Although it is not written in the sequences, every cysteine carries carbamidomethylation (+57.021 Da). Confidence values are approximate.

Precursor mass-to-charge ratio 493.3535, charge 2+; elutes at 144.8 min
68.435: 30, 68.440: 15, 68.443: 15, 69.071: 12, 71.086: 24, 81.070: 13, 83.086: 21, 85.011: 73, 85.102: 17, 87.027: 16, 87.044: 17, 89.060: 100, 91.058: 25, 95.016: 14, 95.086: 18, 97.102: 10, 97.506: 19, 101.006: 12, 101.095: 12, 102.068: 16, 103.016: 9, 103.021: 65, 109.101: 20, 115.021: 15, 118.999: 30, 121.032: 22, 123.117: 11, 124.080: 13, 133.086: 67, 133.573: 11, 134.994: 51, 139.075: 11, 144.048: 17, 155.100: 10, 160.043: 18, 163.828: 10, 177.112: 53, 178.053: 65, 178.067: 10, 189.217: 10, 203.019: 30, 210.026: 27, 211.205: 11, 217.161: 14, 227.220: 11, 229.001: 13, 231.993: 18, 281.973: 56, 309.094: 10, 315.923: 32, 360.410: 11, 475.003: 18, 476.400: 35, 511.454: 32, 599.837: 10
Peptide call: unknown

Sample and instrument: Species in the dataset: Homo sapiens and Mus musculus. The sample was digested using trypsin. Recorded on Q Exactive.